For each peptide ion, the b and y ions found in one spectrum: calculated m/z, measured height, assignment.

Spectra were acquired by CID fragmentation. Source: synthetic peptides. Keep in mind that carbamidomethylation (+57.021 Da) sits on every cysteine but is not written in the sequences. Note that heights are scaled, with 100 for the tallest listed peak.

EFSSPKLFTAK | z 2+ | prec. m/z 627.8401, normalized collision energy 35
1. mass=218.150, height=7 y2
2. mass=277.118, height=10 b2
3. mass=319.198, height=11 y3
4. mass=354.226, height=1 y6(2+)
5. mass=364.150, height=3 b3
6. mass=395.211, height=1 b7(2+)
7. mass=402.753, height=23 y7(2+)
8. mass=446.269, height=20 y8(2+)
9. mass=451.182, height=1 b4
10. mass=466.266, height=22 y4
11. mass=489.785, height=40 y9(2+)
12. mass=519.269, height=1 b9(2+)
13. mass=548.235, height=1 b5
14. mass=554.787, height=7 b10(2+)
15. mass=563.319, height=71 y10(2+)
16. mass=579.350, height=19 y5
17. mass=676.330, height=4 b6
18. mass=707.445, height=7 y6
19. mass=789.414, height=5 b7
20. mass=804.498, height=100 y7
21. mass=891.530, height=31 y8
22. mass=936.483, height=8 b8
23. mass=978.562, height=68 y9
24. mass=1037.530, height=7 b9
25. mass=1108.567, height=20 b10
26. mass=1125.630, height=1 y10

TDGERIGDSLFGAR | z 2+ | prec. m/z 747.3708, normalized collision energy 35
1. mass=217.082, height=1 b2
2. mass=246.156, height=1 y2
3. mass=274.103, height=1 b3
4. mass=303.178, height=1 y3
5. mass=365.180, height=1 b7(2+)
6. mass=403.146, height=1 b4
7. mass=450.246, height=1 y4
8. mass=466.209, height=1 b9(2+)
9. mass=468.251, height=1 y9(2+)
10. mass=546.301, height=7 y10(2+)
11. mass=559.247, height=2 b5
12. mass=563.330, height=1 y5
13. mass=610.823, height=1 y11(2+)
14. mass=624.796, height=1 b12(2+)
15. mass=639.333, height=100 y12(2+)
16. mass=650.362, height=37 y6
17. mass=660.315, height=1 b13(2+)
18. mass=672.331, height=2 b6
19. mass=696.847, height=1 y13(2+)
20. mass=729.353, height=7 b7
21. mass=765.389, height=1 y7
22. mass=822.410, height=5 y8
23. mass=844.380, height=26 b8
24. mass=931.412, height=1 b9
25. mass=935.495, height=4 y9
26. mass=1044.496, height=1 b10
27. mass=1091.596, height=1 y10
28. mass=1191.564, height=2 b11
29. mass=1248.585, height=1 b12
30. mass=1319.623, height=2 b13

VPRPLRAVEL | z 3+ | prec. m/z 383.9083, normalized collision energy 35
1. mass=132.102, height=5 y1
2. mass=197.128, height=1 b2
3. mass=261.145, height=1 y2
4. mass=282.187, height=1 b5(2+)
5. mass=294.179, height=1 y5(2+)
6. mass=353.230, height=1 b3
7. mass=360.213, height=1 y3
8. mass=360.237, height=1 b6(2+)
9. mass=395.756, height=1 b7(2+)
10. mass=399.248, height=1 y7(2+)
11. mass=431.250, height=1 y4
12. mass=445.290, height=9 b8(2+)
13. mass=450.282, height=1 b4
14. mass=477.298, height=1 y8(2+)
15. mass=509.811, height=100 b9(2+)
16. mass=525.825, height=29 y9(2+)
17. mass=563.366, height=1 b5
18. mass=587.351, height=1 y5
19. mass=700.435, height=1 y6
20. mass=797.488, height=1 y7

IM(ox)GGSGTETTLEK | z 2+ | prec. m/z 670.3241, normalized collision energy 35
1. mass=261.127, height=9 b2
2. mass=276.155, height=2 y2
3. mass=318.148, height=2 b3
4. mass=375.170, height=3 b4
5. mass=389.239, height=3 y3
6. mass=411.216, height=1 y7(2+)
7. mass=462.202, height=1 b5
8. mass=483.243, height=1 y9(2+)
9. mass=490.287, height=4 y4
10. mass=511.754, height=1 y10(2+)
11. mass=519.223, height=1 b6
12. mass=591.335, height=6 y5
13. mass=613.782, height=25 y12(2+)
14. mass=620.271, height=2 b7
15. mass=720.377, height=5 y6
16. mass=749.313, height=1 b8
17. mass=821.425, height=4 y7
18. mass=850.361, height=1 b9
19. mass=878.447, height=17 y8
20. mass=951.409, height=1 b10
21. mass=965.479, height=10 y9
22. mass=1022.500, height=8 y10
23. mass=1064.493, height=2 b11
24. mass=1079.521, height=100 y11
25. mass=1193.535, height=3 b12
26. mass=1226.557, height=2 y12

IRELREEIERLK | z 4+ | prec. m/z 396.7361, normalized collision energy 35
1. mass=147.113, height=6 y1
2. mass=200.121, height=1 b3(2+)
3. mass=208.653, height=7 y3(2+)
4. mass=223.478, height=1 b5(3+)
5. mass=260.197, height=2 y2
6. mass=263.161, height=1 y6(3+)
7. mass=266.492, height=1 b6(3+)
8. mass=270.192, height=19 b2
9. mass=273.174, height=2 y4(2+)
10. mass=306.175, height=1 y7(3+)
11. mass=309.507, height=2 b7(3+)
12. mass=329.716, height=19 y5(2+)
13. mass=334.714, height=6 b5(2+)
14. mass=347.201, height=1 b8(3+)
15. mass=358.208, height=1 y8(3+)
16. mass=390.216, height=16 b9(3+)
17. mass=399.235, height=5 b3
18. mass=416.298, height=8 y3
19. mass=438.917, height=1 y10(3+)
20. mass=442.249, height=100 b10(3+)
21. mass=463.756, height=93 b7(2+)
22. mass=479.944, height=34 b11(3+)
23. mass=490.951, height=1 y11(3+)
24. mass=512.319, height=3 b4
25. mass=520.298, height=21 b8(2+)
26. mass=536.809, height=3 y8(2+)
27. mass=545.341, height=19 y4
28. mass=584.820, height=14 b9(2+)
29. mass=593.351, height=3 y9(2+)
30. mass=657.872, height=1 y10(2+)
31. mass=658.425, height=3 y5
32. mass=668.420, height=1 b5
33. mass=719.412, height=1 b11(2+)
34. mass=735.923, height=1 y11(2+)
35. mass=787.467, height=1 y6
36. mass=797.463, height=1 b6
37. mass=916.510, height=1 y7
38. mass=926.505, height=1 b7
39. mass=1039.589, height=1 b8
40. mass=1168.632, height=1 b9

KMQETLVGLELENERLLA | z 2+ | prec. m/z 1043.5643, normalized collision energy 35
1. mass=316.223, height=1 y3
2. mass=388.201, height=1 b3
3. mass=472.324, height=6 y4
4. mass=517.244, height=2 b4
5. mass=565.300, height=1 b10(2+)
6. mass=600.335, height=3 y10(2+)
7. mass=601.367, height=3 y5
8. mass=618.292, height=2 b5
9. mass=678.380, height=1 y12(2+)
10. mass=686.363, height=1 b12(2+)
11. mass=715.410, height=14 y6
12. mass=731.376, height=8 b6
13. mass=734.922, height=1 y13(2+)
14. mass=743.385, height=1 b13(2+)
15. mass=785.446, height=2 y14(2+)
16. mass=830.444, height=25 b7
17. mass=844.452, height=12 y7
18. mass=849.967, height=1 y15(2+)
19. mass=885.956, height=9 b15(2+)
20. mass=887.466, height=5 b8
21. mass=913.997, height=2 y16(2+)
22. mass=942.498, height=10 b16(2+)
23. mass=957.536, height=24 y8
24. mass=979.517, height=3 y17(2+)
25. mass=999.040, height=49 b17(2+)
26. mass=1000.550, height=14 b9
27. mass=1086.579, height=25 y9
28. mass=1129.592, height=9 b10
29. mass=1199.663, height=13 y10
30. mass=1242.676, height=5 b11
31. mass=1256.684, height=100 y11
32. mass=1355.753, height=39 y12
33. mass=1371.719, height=7 b12
34. mass=1468.837, height=13 y13
35. mass=1485.762, height=2 b13
36. mass=1569.885, height=12 y14
37. mass=1614.804, height=3 b14
38. mass=1698.927, height=6 y15
39. mass=1770.906, height=1 b15
40. mass=1826.986, height=2 y16
41. mass=1883.990, height=1 b16
42. mass=1958.026, height=2 y17

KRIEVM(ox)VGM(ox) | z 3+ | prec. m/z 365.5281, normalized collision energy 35
1. mass=143.105, height=1 b2(2+)
2. mass=166.053, height=16 y1
3. mass=223.075, height=6 y2
4. mass=264.169, height=1 b4(2+)
5. mass=285.203, height=1 b2
6. mass=313.703, height=1 b5(2+)
7. mass=322.143, height=2 y3
8. mass=387.221, height=4 b6(2+)
9. mass=436.755, height=17 b7(2+)
10. mass=465.266, height=100 b8(2+)
11. mass=469.179, height=1 y4
12. mass=483.741, height=1 y8(2+)
13. mass=527.330, height=1 b4
14. mass=568.247, height=1 y5
15. mass=626.398, height=1 b5
16. mass=697.290, height=1 y6
17. mass=773.434, height=1 b6
18. mass=810.374, height=1 y7

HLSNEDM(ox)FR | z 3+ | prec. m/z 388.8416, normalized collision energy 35
1. mass=126.079, height=1 b2(2+)
2. mass=175.119, height=58 y1
3. mass=226.616, height=9 b4(2+)
4. mass=235.115, height=15 y3(2+)
5. mass=251.150, height=18 b2
6. mass=291.138, height=100 b5(2+)
7. mass=292.628, height=52 y4(2+)
8. mass=322.187, height=56 y2
9. mass=338.182, height=48 b3
10. mass=348.651, height=89 b6(2+)
11. mass=357.150, height=56 y5(2+)
12. mass=422.169, height=56 b7(2+)
13. mass=452.225, height=72 b4
14. mass=469.223, height=82 y3
15. mass=495.703, height=15 b8(2+)
16. mass=514.229, height=4 y8(2+)
17. mass=581.268, height=35 b5
18. mass=584.250, height=85 y4
19. mass=696.295, height=6 b6
20. mass=713.292, height=2 y5
21. mass=827.335, height=1 y6
22. mass=843.330, height=3 b7